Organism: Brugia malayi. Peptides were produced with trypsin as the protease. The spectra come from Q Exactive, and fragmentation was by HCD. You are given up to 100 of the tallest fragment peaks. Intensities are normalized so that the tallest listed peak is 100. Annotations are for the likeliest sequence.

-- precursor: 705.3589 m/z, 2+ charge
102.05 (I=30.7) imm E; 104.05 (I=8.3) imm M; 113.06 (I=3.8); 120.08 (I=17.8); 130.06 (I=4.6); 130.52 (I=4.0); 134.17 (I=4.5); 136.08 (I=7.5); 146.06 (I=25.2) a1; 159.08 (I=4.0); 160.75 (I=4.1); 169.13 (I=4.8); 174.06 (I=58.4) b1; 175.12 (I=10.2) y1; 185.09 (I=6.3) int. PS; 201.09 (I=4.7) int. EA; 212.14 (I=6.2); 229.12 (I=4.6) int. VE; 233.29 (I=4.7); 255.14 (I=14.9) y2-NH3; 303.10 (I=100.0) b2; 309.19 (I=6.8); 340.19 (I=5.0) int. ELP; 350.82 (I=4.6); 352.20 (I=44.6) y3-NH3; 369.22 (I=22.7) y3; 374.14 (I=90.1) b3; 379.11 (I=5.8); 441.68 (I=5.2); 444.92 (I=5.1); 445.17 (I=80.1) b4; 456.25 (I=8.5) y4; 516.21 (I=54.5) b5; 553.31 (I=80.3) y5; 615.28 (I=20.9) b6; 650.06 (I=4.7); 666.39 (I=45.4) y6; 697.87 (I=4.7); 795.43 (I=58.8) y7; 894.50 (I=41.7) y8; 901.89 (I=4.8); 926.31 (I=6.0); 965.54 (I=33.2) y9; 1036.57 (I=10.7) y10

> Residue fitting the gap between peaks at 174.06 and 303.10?
The match is glutamate (E): gap 129.04, residue mass 129.04.

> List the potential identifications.
1. (+42.01)-MEAAAVELPSPPR [0.99]

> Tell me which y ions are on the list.
y1, y3, y4, y5, y6, y7, y8, y9 and y10.

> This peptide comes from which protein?
Linker histone H1 and H5 family protein (Bm2311, A0A5K1US30), residues 1 to 13; the same sequence is also encoded elsewhere (other genes: 1).